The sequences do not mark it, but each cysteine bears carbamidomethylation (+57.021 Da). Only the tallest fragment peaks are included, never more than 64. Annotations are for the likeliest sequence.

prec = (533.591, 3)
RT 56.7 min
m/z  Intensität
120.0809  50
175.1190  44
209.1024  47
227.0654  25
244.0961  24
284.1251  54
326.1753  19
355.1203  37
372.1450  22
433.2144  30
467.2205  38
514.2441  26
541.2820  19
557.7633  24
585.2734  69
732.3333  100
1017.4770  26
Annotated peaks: {"F immonium": 120.0809, "y1": 175.1190, "b2-NH3": 227.0654, "b2": 244.0961, "int PGE": 284.1251, "b3-NH3": 355.1203, "b3": 372.1450, "b4-H2O": 467.2205, "y4": 514.2441, "y10^2": 557.7633, "y5": 585.2734, "y6": 732.3333, "y9": 1017.4770}
Likeliest peptide: QDQIPGEVFASHDR - near certain, 99%
Modifications: none | Elemental formula: C68H103N21O24 | Monoisotopic mass: 1597.7485 Da | Intensity explained: 82% | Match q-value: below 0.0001 | Protein match: Transcription termination/antitermination protein NusA (nusA, A0A0H2ZL13) | Location: 164-177

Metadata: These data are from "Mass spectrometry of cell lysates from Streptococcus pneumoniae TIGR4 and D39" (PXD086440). Species listed for the study: Streptococcus pneumoniae TIGR4 and Streptococcus pneumoniae D39. Sample conditions: strain: D39; genotype: wild type; material: cell lysate; extract: size-exclusion fractions 4-5, >10 kDa, SDS-PAGE band. The enzyme used for digestion was trypsin. The instrument was Q Exactive HF.